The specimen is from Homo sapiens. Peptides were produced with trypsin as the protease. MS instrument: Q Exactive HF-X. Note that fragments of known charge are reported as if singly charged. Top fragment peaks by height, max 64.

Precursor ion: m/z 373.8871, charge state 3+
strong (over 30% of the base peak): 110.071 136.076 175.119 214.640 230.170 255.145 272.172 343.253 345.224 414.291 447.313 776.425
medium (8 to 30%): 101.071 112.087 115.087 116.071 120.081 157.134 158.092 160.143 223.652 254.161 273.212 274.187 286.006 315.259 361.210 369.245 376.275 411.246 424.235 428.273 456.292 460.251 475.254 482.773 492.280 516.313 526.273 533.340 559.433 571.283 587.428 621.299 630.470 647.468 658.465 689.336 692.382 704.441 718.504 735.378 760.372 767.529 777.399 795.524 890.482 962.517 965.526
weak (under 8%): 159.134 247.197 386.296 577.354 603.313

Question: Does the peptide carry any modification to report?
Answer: Yes, list a TMT 6/10/11-plex tag on the N-terminus.

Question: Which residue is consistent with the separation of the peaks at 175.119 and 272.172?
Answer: The step is 97.053; proline (P) has residue mass 97.053 and matches it.

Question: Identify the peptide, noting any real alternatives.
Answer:
  (tmt)-IAYDRPR	firm

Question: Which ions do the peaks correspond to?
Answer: y1 +R 175.119 | y2 +P 272.172 | y3 +R 428.273 | y3++ 214.640 | y6 +AYD 777.399 | b1 +(tmt)-I 343.253 | b2 +A 414.291 | b3 +Y 577.354 | b4 +D 692.382 | y1-NH3 158.092 | y2-H2O 254.161 | y2-NH3 255.145 | y3-NH3 411.246 | y4-NH3 526.273 | y5-NH3 689.336 | y6-NH3 760.372 | a1 315.259 | a2 386.296 | R-NH3 immonium 112.087 | Y immonium 136.076 | cleaved tag 230.170

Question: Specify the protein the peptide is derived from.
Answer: SURP and G-patch domain-containing protein 2 (SUGP2, Q8IX01), residues 983 to 989.

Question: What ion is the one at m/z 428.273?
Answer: At m/z 428.273 the ion is y3, which denotes the last 3 residues (RPR), charge 1+.

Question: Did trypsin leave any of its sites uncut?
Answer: None were missed.

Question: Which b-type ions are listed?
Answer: b1, b2, b3 and b4.